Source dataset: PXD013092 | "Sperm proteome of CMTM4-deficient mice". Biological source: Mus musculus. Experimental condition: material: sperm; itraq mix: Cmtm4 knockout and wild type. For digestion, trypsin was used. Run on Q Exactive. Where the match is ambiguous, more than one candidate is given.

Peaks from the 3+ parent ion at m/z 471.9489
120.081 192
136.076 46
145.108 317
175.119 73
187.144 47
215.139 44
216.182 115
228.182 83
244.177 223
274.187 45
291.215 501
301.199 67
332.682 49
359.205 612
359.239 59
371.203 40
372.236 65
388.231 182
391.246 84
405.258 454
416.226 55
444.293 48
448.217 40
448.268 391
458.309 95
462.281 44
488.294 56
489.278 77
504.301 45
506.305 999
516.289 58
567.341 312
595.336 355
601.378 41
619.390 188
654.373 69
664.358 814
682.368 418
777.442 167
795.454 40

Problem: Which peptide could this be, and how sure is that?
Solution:
1. [iTRAQ4plex]-VFGFSLITNK[iTRAQ4plex]	near certain, 99%

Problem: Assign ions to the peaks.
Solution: {"imm. F": 120.081, "cleaved tag": 145.108, "int. IT-CO": 187.144, "int. IT": 215.139, "a(1)": 216.182, "b(1)": 244.177, "y(1)-NH3": 274.187, "y(1)": 291.215, "y(2)-NH3": 388.231, "b(2)": 391.246, "y(2)": 405.258, "b(3)": 448.268, "y(3)-H2O": 488.294, "y(3)-NH3": 489.278, "y(3)": 506.305, "a(4)": 567.341, "b(4)": 595.336, "y(4)-H2O": 601.378, "y(4)": 619.390, "a(5)": 654.373, "b(5)-H2O": 664.358, "b(5)": 682.368, "b(6)-H2O": 777.442, "b(6)": 795.454}

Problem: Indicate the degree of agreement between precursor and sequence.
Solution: Error in ppm: -1.6 (calculated m/z 471.9497).

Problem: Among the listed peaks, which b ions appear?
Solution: b1, b2, b3, b4, b5 and b6.

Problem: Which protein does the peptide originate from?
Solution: Purine nucleoside phosphorylase (Pnp, P23492), residues 235 to 244.